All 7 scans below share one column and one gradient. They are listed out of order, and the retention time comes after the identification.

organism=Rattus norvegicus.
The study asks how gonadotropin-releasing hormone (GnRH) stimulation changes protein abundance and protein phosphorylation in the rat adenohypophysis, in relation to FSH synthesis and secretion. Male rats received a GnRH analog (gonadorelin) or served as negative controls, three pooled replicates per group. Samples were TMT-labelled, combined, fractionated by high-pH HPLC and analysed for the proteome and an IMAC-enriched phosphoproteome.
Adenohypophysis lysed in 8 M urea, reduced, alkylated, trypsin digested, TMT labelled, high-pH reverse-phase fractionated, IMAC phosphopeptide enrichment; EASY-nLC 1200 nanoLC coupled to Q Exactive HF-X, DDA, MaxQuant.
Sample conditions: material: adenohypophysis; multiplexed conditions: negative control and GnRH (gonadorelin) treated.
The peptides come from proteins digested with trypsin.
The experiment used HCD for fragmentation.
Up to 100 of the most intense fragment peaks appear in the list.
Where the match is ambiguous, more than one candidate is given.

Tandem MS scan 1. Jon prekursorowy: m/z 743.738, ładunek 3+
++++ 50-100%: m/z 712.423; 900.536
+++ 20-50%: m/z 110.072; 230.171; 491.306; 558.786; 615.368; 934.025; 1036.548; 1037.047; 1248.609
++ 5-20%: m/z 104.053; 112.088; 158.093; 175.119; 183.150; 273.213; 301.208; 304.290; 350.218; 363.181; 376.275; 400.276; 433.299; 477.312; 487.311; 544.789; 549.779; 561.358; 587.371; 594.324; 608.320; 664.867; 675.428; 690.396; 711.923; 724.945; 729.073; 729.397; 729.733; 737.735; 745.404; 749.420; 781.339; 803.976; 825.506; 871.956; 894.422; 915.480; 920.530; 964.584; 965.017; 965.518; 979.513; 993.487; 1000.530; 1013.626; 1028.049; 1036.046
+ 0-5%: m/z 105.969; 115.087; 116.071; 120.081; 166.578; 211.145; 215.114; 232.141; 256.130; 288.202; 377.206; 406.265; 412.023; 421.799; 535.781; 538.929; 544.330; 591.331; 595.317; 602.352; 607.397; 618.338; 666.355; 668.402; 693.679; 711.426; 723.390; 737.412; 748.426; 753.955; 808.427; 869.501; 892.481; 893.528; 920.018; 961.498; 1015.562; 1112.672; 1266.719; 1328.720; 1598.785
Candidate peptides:
  (+229.16)-AVSGAPLRPGTVLGTMEMGR, secure, 99%
Assignments: y1 (175.119), y2 (232.141), y3 (363.181), y7 (781.339), y8 (894.422), y9 (993.487), y12 (1248.609), y17^2 (871.956), y18^2 (915.480), y19^2 (965.017), b1 (301.208), b2 (400.276), b3 (487.311), b4 (544.330), b5 (615.368), b6 (712.423), b7 (825.506), b8^2 (491.306), b12^2 (668.402), b13^2 (724.945), b15^2 (803.976), b16^2 (869.501), b17^2 (934.025), b19^2 (1028.049), y1-NH3 (158.093), y2-NH3 (215.114), b8-NH3 (964.584), a1 (273.213), a5 (587.371), p-H2O^3 (737.735), int PL-CO (183.150), int PL (211.145), int PGT (256.130), M immonium (104.053), R-NH3 immonium (112.088), tag ion (230.171), y19^2 13C (965.518)
Likely also present: (+229.16)-GSIFNSGSHVLPLEQGK(+229.16), charge 3, m/z 743.42; its peaks: y1 (376.275), y2 (433.299), y3 (561.358), y4 (690.396), b5 (748.426), y6 (900.536), b8 (979.513), y7 (1013.626), b11 (1328.720)
Retention time: 43.1 min

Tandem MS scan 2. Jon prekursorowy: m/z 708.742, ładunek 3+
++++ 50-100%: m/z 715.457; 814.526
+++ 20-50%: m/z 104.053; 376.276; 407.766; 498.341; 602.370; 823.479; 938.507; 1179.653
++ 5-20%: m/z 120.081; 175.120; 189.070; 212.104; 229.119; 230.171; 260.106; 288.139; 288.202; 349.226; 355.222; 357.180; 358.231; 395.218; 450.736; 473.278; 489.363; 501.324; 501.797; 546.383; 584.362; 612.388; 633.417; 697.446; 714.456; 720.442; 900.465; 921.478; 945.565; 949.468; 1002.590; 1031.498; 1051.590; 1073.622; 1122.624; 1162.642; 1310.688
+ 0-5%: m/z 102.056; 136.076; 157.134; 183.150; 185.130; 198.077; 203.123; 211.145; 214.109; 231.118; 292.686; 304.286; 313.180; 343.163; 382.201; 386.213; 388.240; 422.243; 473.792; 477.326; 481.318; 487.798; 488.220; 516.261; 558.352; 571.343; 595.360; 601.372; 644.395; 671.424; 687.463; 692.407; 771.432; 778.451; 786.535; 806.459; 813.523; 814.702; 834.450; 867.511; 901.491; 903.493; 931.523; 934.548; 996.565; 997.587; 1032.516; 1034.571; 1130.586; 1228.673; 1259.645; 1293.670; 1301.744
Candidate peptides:
  (+229.16)-SALTLVMGALDNPNPILR, secure, 99%
Assignments: y1 (175.120), y2 (288.202), y4 (498.341), y5 (612.388), y6^2 (355.222), y7 (823.479), y8 (938.507), y9 (1051.590), y10 (1122.624), y11 (1179.653), y12 (1310.688), b2 (388.240), b3 (501.324), b4 (602.370), b5 (715.457), b6 (814.526), b7 (945.565), b8 (1002.590), b9 (1073.622), b11 (1301.744), y4-NH3 (481.318), y5-NH3 (595.360), y6-NH3 (692.407), y7-NH3 (806.459), y8-NH3 (921.478), y9-NH3 (1034.571), y12-NH3 (1293.670), b4-H2O (584.362), b5-H2O (697.446), a5 (687.463), a6 (786.535), int AL-CO (157.134), int PI-CO (183.150), int AL (185.130), int MG (189.070), int VM-CO (203.123), int PI (211.145), int NP (212.104), int LD (229.119), int VM (231.118), int MGA (260.106), int VMG (288.139), int LDN (343.163), int GALD (357.180), int PNPI (422.243), M immonium (104.053), tag ion (230.171)
Likely also present: (+229.16)-NVQAEEMVEFSSGLK(+229.16), charge 3, m/z 709.38; its peaks: y1 (376.276), y2 (489.363), y3 (546.383), b3 (571.343), y4 (633.417), y5 (720.442), y6 (867.511), b6 (900.465), y7 (996.565), b7 (1031.498)
Retention time: 56.5 min

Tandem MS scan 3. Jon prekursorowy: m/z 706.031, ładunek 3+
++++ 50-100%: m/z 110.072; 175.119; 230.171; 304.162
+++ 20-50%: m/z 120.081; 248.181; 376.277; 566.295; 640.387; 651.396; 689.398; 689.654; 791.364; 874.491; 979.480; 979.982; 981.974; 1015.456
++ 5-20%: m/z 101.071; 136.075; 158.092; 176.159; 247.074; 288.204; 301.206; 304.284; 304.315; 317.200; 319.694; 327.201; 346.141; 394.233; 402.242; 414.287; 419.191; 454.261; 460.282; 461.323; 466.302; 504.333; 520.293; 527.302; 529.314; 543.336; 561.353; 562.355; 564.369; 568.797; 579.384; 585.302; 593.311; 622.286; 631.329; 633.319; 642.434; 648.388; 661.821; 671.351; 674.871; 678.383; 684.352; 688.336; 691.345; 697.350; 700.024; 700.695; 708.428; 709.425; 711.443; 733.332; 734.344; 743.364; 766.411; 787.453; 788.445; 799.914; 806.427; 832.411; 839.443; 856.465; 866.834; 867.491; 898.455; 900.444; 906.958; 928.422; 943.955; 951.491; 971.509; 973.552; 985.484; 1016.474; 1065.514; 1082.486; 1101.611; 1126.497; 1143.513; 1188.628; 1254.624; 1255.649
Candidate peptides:
  (+229.16)-APELFSVQSHC(+57.02)VIDER, secure, 99%
Assignments: y1 (175.119), y2 (304.162), y3 (419.191), y5 (631.329), y6 (791.364), y7 (928.422), y8 (1015.456), y9 (1143.513), b1 (301.206), b3 (527.302), b4 (640.387), b5 (787.453), b6 (874.491), b7 (973.552), b8 (1101.611), b9 (1188.628), b11^2 (743.364), b14^2 (906.958), y1-NH3 (158.092), y9-NH3 (1126.497), b6-H2O (856.465), b14-NH3^2 (898.455), p-H2O^3 (700.024), Q immonium (101.071), H immonium (110.072), F immonium (120.081), tag ion (230.171)
Retention time: 39.9 min

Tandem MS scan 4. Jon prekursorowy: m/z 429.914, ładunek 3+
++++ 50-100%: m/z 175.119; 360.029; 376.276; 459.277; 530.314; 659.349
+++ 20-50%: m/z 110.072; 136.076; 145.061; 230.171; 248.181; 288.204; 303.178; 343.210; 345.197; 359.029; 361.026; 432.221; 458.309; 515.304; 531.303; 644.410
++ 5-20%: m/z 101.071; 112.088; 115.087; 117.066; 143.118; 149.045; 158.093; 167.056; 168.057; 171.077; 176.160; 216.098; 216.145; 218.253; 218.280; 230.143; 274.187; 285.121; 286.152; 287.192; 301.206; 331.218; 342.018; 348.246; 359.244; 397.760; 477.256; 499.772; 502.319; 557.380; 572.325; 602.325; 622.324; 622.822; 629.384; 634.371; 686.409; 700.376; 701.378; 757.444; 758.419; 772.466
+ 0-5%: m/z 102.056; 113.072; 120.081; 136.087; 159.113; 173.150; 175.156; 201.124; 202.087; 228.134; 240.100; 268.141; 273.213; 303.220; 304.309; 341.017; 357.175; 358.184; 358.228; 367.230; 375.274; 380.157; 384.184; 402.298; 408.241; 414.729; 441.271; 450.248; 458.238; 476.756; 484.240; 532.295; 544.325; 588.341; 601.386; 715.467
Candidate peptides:
  (+229.16)-TQAVGAVEQR, secure, 99%
Assignments: y1 (175.119), y2 (303.178), y3 (432.221), y5 (602.325), y6 (659.349), y7 (758.419), b1 (331.218), b2 (459.277), b3 (530.314), b4 (629.384), b5 (686.409), b6 (757.444), y1-NH3 (158.093), y2-NH3 (286.152), b2-H2O (441.271), a3 (502.319), a4 (601.386), int AVG (228.134), int VEQ (357.175), Q immonium (101.071), E immonium (102.056), R-NH3 immonium (112.088), tag ion (230.171)
Retention time: 16.9 min

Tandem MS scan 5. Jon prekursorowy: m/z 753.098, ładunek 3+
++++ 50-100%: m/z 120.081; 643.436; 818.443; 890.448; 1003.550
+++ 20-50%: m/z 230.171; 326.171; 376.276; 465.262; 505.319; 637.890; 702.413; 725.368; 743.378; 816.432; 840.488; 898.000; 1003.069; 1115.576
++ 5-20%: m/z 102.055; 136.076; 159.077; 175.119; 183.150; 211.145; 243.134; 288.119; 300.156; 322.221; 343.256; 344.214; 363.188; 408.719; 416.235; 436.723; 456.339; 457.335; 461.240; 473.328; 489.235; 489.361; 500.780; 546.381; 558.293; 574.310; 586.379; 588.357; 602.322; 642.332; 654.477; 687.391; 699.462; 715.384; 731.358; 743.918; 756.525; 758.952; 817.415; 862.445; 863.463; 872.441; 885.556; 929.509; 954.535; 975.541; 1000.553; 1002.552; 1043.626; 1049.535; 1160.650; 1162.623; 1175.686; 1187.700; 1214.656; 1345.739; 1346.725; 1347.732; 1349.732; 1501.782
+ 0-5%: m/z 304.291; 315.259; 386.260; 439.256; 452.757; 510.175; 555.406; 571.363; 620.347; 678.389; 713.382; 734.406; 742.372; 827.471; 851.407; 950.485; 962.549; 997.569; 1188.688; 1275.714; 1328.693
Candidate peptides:
  (+229.16)-SEGALELADVSAELPGLK(+229.16), secure, 99%
Assignments: y1 (376.276), y2 (489.361), y3 (546.381), y4 (643.436), y4^2 (322.221), y5 (756.525), y6 (885.556), y8 (1043.626), b4 (574.310), b5 (687.391), b6 (816.432), b7 (929.509), b8 (1000.553), b9 (1115.576), b10 (1214.656), b13 (1501.782), y16-NH3^2 (898.000), int SAE (288.119), int LAD (300.156), E immonium (102.055), tag ion (230.171)
Retention time: 50.1 min

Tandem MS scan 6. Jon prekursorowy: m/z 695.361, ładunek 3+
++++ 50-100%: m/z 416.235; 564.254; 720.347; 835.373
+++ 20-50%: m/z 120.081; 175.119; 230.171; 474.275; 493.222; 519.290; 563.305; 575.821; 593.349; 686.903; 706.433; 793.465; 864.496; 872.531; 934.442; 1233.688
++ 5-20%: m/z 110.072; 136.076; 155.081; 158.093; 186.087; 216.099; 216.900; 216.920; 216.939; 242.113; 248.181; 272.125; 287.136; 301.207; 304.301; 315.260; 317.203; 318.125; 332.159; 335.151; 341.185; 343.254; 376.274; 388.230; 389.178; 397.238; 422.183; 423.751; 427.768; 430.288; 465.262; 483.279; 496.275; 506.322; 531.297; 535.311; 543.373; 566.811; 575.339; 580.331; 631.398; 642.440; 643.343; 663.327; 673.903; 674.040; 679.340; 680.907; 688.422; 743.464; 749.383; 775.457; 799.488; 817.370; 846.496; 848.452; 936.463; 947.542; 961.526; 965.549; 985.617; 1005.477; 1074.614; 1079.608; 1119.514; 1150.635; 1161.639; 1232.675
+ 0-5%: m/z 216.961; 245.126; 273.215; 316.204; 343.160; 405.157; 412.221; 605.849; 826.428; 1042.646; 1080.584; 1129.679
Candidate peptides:
  (+229.16)-IYSISATNAVDGVAASC(+57.02)R, secure, 99%
Assignments: y1 (175.119), y2 (335.151), y3 (422.183), y4 (493.222), y5 (564.254), y6 (663.327), y7 (720.347), y8 (835.373), y9 (934.442), y10 (1005.477), y11 (1119.514), b1 (343.254), b2 (506.322), b3 (593.349), b4 (706.433), b5 (793.465), b6 (864.496), b7 (965.549), b8 (1079.608), b9 (1150.635), y1-NH3 (158.093), y2-NH3 (318.125), y3-NH3 (405.157), y8-H2O (817.370), b3-H2O (575.339), b4-H2O (688.422), b5-H2O (775.457), b6-H2O (846.496), b7-H2O (947.542), b10-NH3 (1232.675), a1 (315.260), int NA (186.087), int TN (216.099), int VDG (272.125), int ATN (287.136), int AVDG (343.160), Y immonium (136.076), tag ion (230.171)
Retention time: 42.1 min

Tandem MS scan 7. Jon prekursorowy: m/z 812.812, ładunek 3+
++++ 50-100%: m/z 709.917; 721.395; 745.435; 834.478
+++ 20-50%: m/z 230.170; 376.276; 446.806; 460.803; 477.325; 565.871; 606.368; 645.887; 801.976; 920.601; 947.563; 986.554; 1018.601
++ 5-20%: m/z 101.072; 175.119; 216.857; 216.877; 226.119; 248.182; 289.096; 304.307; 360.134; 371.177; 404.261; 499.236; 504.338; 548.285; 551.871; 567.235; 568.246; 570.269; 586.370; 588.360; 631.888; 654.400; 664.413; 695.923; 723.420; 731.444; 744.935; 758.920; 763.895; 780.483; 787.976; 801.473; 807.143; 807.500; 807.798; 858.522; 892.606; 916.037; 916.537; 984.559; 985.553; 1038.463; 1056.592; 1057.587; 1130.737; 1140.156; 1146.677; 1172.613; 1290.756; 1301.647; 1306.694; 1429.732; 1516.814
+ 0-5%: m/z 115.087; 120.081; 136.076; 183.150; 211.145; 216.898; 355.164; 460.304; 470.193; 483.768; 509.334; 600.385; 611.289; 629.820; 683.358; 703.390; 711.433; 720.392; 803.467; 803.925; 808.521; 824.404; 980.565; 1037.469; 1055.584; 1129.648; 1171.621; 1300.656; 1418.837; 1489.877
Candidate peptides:
  (+229.16)-K(+229.16)YGIPLC(+57.02)QAILDETK(+229.16), secure, 99%
Assignments: y1 (376.276), y2 (477.325), y3 (606.368), y4 (721.395), y5 (834.478), y6 (947.563), y7 (1018.601), y9 (1306.694), y11 (1516.814), y11^2 (758.920), b3^2 (404.261), b4 (920.601), b4^2 (460.803), b5^2 (509.334), b6 (1130.737), b6^2 (565.871), b7 (1290.756), b7^2 (645.887), b8 (1418.837), b8^2 (709.917), b9 (1489.877), b9^2 (745.435), b10^2 (801.976), b11^2 (858.522), b12^2 (916.037), b13^2 (980.565), y2-NH3 (460.304), y3-H2O (588.360), y4-H2O (703.390), a4 (892.606), p-NH3^3 (807.143), int IP-CO (183.150), int IP (211.145), int C(+57.02)Q (289.096), int C(+57.02)QA (360.134), int PLC(+57.02) (371.177), int PLC(+57.02)Q (499.236), int PLC(+57.02)QA (570.269), int PLC(+57.02)QAI (683.358), Q immonium (101.072), Y immonium (136.076), tag ion (230.170), b12^2 13C (916.537)
Retention time: 47.1 min